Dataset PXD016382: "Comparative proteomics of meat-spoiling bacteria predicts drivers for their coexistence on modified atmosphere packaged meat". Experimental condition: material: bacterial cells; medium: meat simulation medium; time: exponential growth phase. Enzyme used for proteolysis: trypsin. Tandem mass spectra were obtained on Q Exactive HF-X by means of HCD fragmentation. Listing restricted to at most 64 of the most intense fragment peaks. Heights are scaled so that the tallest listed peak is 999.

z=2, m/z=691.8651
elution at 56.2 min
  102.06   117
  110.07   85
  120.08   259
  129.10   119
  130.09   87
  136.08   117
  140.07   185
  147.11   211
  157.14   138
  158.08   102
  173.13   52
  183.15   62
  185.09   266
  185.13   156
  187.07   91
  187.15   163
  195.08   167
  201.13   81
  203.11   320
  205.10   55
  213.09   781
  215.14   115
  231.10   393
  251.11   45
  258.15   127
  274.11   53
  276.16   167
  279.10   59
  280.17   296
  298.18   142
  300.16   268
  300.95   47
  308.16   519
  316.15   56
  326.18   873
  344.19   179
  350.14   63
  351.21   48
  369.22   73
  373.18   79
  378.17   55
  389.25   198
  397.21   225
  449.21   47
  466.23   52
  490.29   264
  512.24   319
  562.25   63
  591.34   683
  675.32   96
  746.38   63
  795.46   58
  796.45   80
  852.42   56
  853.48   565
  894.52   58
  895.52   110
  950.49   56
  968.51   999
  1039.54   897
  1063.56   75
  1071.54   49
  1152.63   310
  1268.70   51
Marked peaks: 102.06 is a1, 129.10 is y1-H2O, 130.09 is y1-NH3, 136.08 is Y immonium, 147.11 is y1, 157.14 is internal LA-CO, 173.13 is internal VT-CO, 185.13 is internal LA, 187.07 is internal AD, 187.15 is internal TL-CO, 201.13 is internal VT, 203.11 is a2, 213.09 is b2-H2O, 215.14 is internal TL, 231.10 is b2, 251.11 is internal DY-CO, 258.15 is y2-H2O, 276.16 is y2, 279.10 is internal DY, 300.16 is internal LAD, 326.18 is b3-H2O, 344.19 is b3, 350.14 is internal ADY, 378.17 is internal DYV, 389.25 is y3, 397.21 is b4-H2O, 449.21 is internal ADYV, 490.29 is y4, 512.24 is b5-H2O, 591.34 is y5, 853.48 is y7, 950.49 is y8-H2O, 968.51 is y8, 1039.54 is y9, 1152.63 is y10
Top candidate: ETLADYVTTLEK
Reliability: 99%
Chemical formula: C61H99N13O23
Mass error: +13.0 ppm
Intensity explained: 74%
Cleavages seen: 9 of 11
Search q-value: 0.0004
Protein match: Oxidoreductase (C122C_1060, A0ABP2B7Q4)
Residues: 221-232
Organism: Leuconostoc gasicomitatum
Neutral mass: 1381.716 Da